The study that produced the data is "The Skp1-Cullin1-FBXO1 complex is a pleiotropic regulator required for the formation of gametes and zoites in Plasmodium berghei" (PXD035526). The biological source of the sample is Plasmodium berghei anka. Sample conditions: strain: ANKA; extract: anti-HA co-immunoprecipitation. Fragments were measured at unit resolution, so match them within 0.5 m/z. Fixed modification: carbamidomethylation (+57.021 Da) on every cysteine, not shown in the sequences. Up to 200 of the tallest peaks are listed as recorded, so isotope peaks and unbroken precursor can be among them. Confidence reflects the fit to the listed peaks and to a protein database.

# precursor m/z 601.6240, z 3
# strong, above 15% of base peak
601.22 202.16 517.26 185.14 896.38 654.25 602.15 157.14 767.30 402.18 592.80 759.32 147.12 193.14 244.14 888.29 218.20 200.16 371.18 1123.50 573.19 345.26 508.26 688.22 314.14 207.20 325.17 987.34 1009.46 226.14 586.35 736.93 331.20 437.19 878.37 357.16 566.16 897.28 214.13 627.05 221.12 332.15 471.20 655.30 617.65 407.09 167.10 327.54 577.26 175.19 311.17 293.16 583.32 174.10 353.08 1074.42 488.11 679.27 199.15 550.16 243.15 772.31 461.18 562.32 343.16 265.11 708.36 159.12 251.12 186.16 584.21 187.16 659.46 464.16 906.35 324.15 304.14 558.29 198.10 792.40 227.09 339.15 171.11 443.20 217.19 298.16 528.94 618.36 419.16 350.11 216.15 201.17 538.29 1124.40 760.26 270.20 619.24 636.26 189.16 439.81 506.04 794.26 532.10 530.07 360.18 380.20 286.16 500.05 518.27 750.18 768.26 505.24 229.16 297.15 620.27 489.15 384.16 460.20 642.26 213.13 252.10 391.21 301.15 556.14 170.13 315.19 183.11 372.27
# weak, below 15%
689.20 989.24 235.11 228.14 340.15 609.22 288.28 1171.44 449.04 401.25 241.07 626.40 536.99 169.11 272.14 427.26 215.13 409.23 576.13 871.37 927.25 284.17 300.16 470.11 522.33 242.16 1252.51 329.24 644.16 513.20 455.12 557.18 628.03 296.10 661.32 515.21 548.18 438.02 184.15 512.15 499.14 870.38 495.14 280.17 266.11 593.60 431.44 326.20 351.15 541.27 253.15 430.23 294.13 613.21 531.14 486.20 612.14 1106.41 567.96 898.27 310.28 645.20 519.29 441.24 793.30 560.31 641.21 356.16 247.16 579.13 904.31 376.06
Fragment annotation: y1 at 147.12, y2-H2O at 200.16, y2 at 218.20, y3 at 331.20, y4 at 402.18, y9 2+ at 505.24, y5 at 517.26, y5 isotope at 518.27, y10 2+ at 562.32, y6 at 654.25, y6 isotope at 655.30, y12 2+ at 708.36, y13 2+ or b13 2+ at 736.93, y7 at 767.30, y7 isotope at 768.26, b7 at 794.26, y8 at 896.38, y8 isotope at 897.28, y9 at 1009.46, y10 at 1123.50, y10 isotope at 1124.40, y11 at 1252.51
Ranking:
  SNEGYENIELHN(+0.98)ALAK: 99%
Molecular formula: C77H119N21O29 | Calculated mass: 1801.8483 Da | Backbone bonds with an ion: 12 of 15 | Precursor neutral mass: 1801.850 Da | Order not fixed by the main ion series: S1-G4